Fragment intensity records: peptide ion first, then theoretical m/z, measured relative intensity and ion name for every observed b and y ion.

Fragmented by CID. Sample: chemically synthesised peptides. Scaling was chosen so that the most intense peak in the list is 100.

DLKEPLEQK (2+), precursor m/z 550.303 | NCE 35
229.118 <2> b2
243.632 <1> b4^2
259.153 <1> y4^2
275.171 <7> y2
292.158 <1> b5^2
307.679 <1> y5^2
357.213 <5> b3
372.200 <2> y6^2
404.214 <2> y3
413.221 <1> b7^2
436.248 <55> y7^2
477.251 <2> b8^2
486.256 <25> b4
492.790 <100> y8^2
517.298 <7> y4
583.309 <1> b5
614.351 <67> y5
696.393 <3> b6
743.393 <43> y6
825.435 <10> b7
871.488 <13> y7
953.494 <4> b8
984.572 <1> y8

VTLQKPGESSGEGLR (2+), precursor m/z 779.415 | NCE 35
314.207 <2> b3
345.224 <6> y3
353.180 <2> y7^2
417.701 <1> y8^2
427.243 <4> b8^2
442.266 <9> b4
446.212 <3> y9^2
474.267 <1> y4
494.738 <2> y10^2
514.275 <2> b10^2
531.289 <3> y5
558.786 <13> y11^2
570.361 <7> b5
607.307 <1> b12^2
618.321 <5> y6
679.357 <10> y13^2
692.359 <4> b14^2
705.353 <14> y7
724.435 <3> b7
729.881 <15> y14^2
834.395 <1> y8
853.478 <3> b8
891.417 <5> y9
940.510 <1> b9
988.469 <100> y10
1027.542 <2> b10
1084.563 <1> b11
1116.564 <16> y11
1213.606 <6> b12
1244.623 <3> y12
1270.627 <1> b13
1357.707 <2> y13
1383.711 <2> b14

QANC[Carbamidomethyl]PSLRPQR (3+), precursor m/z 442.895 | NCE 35
152.092 <1> y2^2
175.119 <1> y1
200.103 <1> b2
200.619 <1> y3^2
278.669 <3> y4^2
303.178 <1> y2
314.146 <12> b3
335.211 <3> y5^2
378.727 <5> y6^2
400.230 <5> y3
427.254 <100> y7^2
464.227 <1> b8^2
474.177 <1> b4
507.269 <15> y8^2
564.291 <15> y9^2
571.229 <1> b5
576.783 <1> b10^2
599.809 <2> y10^2
658.261 <2> b6
756.448 <1> y6
771.345 <1> b7

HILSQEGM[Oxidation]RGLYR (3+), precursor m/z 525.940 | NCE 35
169.595 <1> y2^2
175.119 <1> y1
226.137 <1> y3^2
251.150 <13> b2
290.166 <1> b5^2
332.698 <1> y5^2
338.182 <1> y2
354.687 <1> b6^2
364.234 <1> b3
383.198 <1> b7^2
406.216 <1> y6^2
434.727 <6> y7^2
451.266 <1> y3
508.288 <2> y4
534.766 <1> b9^2
563.277 <1> y9^2
579.325 <1> b5
606.793 <10> y10^2
619.819 <1> b11^2
663.335 <100> y11^2
664.389 <14> y5
701.351 <2> b12^2
708.367 <2> b6
719.877 <29> y12^2
765.389 <1> b7
868.446 <1> y7
912.424 <1> b8
1068.526 <1> b9

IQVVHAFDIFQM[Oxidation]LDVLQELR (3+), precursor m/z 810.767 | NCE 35
242.150 <1> b2
288.203 <15> y2
289.176 <1> b5^2
341.218 <1> b3
398.229 <1> b7^2
417.246 <26> y3
440.287 <4> b4
493.287 <5> y8^2
512.285 <4> b9^2
545.304 <76> y4
566.805 <19> y9^2
577.346 <3> b5
585.819 <16> b10^2
648.383 <100> b6
649.848 <31> b11^2
658.388 <87> y5
704.369 <50> y11^2
757.457 <42> y6
760.911 <4> y12^2
779.908 <65> b13^2
795.451 <22> b7
818.424 <1> y13^2
837.421 <59> b14^2
872.484 <94> y7
886.956 <81> b15^2
910.478 <11> b8
927.477 <4> y15^2
943.498 <70> b16^2
985.568 <48> y8
996.006 <3> y16^2
1007.527 <62> b17^2
1023.562 <41> b9
1045.541 <2> y17^2
1072.048 <47> b18^2
1095.075 <11> y18^2
1132.603 <26> y9
1170.631 <23> b10
1260.662 <4> y10
1298.689 <6> b11
1407.730 <1> y11
1445.725 <3> b12
1558.809 <1> b13
1772.904 <1> b15
1885.988 <2> b16

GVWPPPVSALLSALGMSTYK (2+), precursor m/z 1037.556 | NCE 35
310.176 <1> y2
343.176 <1> b3
411.224 <1> y3
440.229 <1> b4
498.256 <1> y4
535.781 <1> y10^2
537.282 <1> b5
592.323 <1> y11^2
629.296 <1> y5
671.358 <1> y13^2
686.318 <2> y6
733.403 <1> b7
769.418 <1> y15^2
799.402 <1> y7
817.945 <3> y16^2
820.435 <1> b8
866.471 <100> y17^2
870.439 <1> y8
891.472 <1> b9
957.471 <2> y9
959.511 <19> y18^2
1070.555 <1> y10
1117.641 <1> b11
1183.639 <1> y11
1204.672 <1> b12
1254.676 <1> y12
1275.710 <1> b13
1341.708 <1> y13
1388.794 <1> b14
1445.815 <1> b15
1537.829 <1> y15
1576.856 <1> b16
1634.882 <3> y16
1663.888 <1> b17
1731.935 <5> y17
1764.935 <1> b18
1927.999 <1> b19

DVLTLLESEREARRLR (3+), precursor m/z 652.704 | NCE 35
215.103 <23> b2
222.656 <1> y3^2
288.203 <11> y2
328.187 <13> b3
336.225 <70> y5^2
400.746 <9> y6^2
429.234 <18> b4
444.304 <7> y3
478.797 <43> y7^2
542.318 <11> b5
543.318 <25> y8^2
578.814 <44> b10^2
586.834 <51> y9^2
600.405 <43> y4
643.335 <100> b11^2
655.403 <3> b6
671.442 <7> y5
678.854 <17> b12^2
707.897 <21> y11^2
756.904 <56> b13^2
764.439 <41> y12^2
800.485 <11> y6
814.963 <59> y13^2
834.955 <36> b14^2
871.477 <40> b8
871.505 <40> y14^2
891.497 <43> b15^2
956.586 <4> y7
1000.520 <2> b9
1085.629 <2> y8
1156.621 <4> b10
1172.661 <1> y9
1285.663 <32> b11
1356.701 <1> b12
1512.802 <2> b13

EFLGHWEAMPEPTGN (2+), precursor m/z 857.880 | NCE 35
277.118 <1> b2
291.130 <1> y3
388.183 <30> y4
390.202 <2> b3
447.224 <1> b4
450.206 <2> b7^2
517.225 <12> y5
551.245 <9> b9^2
584.283 <5> b5
599.771 <5> b10^2
614.278 <74> y6
663.283 <5> y12^2
664.292 <5> b11^2
745.319 <27> y7
763.343 <18> b13^2
770.362 <13> b6
791.853 <12> b14^2
793.359 <18> y14^2
816.356 <9> y8
899.405 <7> b7
945.398 <1> y9
970.442 <21> b8
1101.482 <100> b9
1131.478 <2> y10
1198.535 <4> b10
1268.536 <1> y11
1325.558 <3> y12
1327.578 <33> b11
1424.630 <1> b12
1438.642 <1> y13
1585.710 <1> y14

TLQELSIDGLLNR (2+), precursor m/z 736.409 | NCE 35
215.139 <2> b2
289.162 <15> y2
343.198 <5> b3
344.193 <1> y6^2
402.246 <31> y3
444.251 <1> y8^2
472.240 <11> b4
500.793 <1> y9^2
515.330 <9> y4
565.314 <1> y10^2
572.352 <51> y5
585.324 <27> b5
629.344 <54> y11^2
672.356 <17> b6
685.886 <4> y12^2
687.378 <74> y6
785.440 <7> b7
800.462 <40> y7
887.495 <100> y8
900.467 <19> b8
957.489 <3> b9
1000.579 <28> y9
1070.573 <13> b10
1129.621 <24> y10
1183.657 <11> b11
1257.680 <7> y11
1297.700 <3> b12

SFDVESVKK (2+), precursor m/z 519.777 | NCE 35
147.113 <1> y1
231.158 <1> y4^2
235.108 <17> b2
275.208 <4> y2
295.679 <1> y5^2
345.213 <2> y6^2
350.135 <34> b3
374.276 <2> y3
402.727 <22> y7^2
446.724 <1> b8^2
449.203 <5> b4
461.308 <18> y4
476.261 <11> y8^2
578.246 <3> b5
590.351 <35> y5
665.278 <2> b6
689.419 <37> y6
764.346 <3> b7
804.446 <100> y7
892.441 <1> b8
951.515 <1> y8

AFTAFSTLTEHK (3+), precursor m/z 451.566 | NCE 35
142.589 <1> y2^2
147.113 <3> y1
207.111 <1> y3^2
219.113 <100> b2
257.635 <16> y4^2
284.172 <8> y2
314.177 <12> y5^2
320.160 <18> b3
364.701 <5> y6^2
391.198 <3> b4
408.217 <8> y7^2
413.214 <8> y3
481.751 <57> y8^2
514.262 <66> y4
538.266 <1> b5
603.793 <11> b11^2
625.298 <1> b6
627.346 <11> y5
726.346 <1> b7
728.394 <3> y6
815.426 <3> y7
839.430 <1> b8
962.494 <2> y8
1033.531 <1> y9
1069.520 <1> b10

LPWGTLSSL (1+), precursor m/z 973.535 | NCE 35
306.166 <2> y3
397.223 <20> b3
419.250 <1> y4
454.245 <12> b4
520.298 <2> y5
555.293 <53> b5
577.319 <9> y6
668.377 <100> b6
755.409 <39> b7
763.398 <54> y7
842.441 <82> b8
860.451 <92> y8

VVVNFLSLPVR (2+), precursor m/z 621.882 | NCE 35
175.119 <1> y1
199.144 <8> b2
274.187 <1> y2
286.182 <1> y5^2
298.213 <5> b3
371.240 <100> y3
412.255 <4> b4
416.258 <1> y7^2
473.279 <1> y8^2
484.324 <47> y4
522.814 <24> y9^2
559.324 <22> b5
571.356 <69> y5
572.348 <15> y10^2
672.408 <22> b6
684.440 <62> y6
759.440 <10> b7
831.509 <25> y7
872.524 <35> b8
945.552 <36> y8
969.577 <1> b9
1044.620 <42> y9
1068.645 <3> b10
1143.688 <1> y10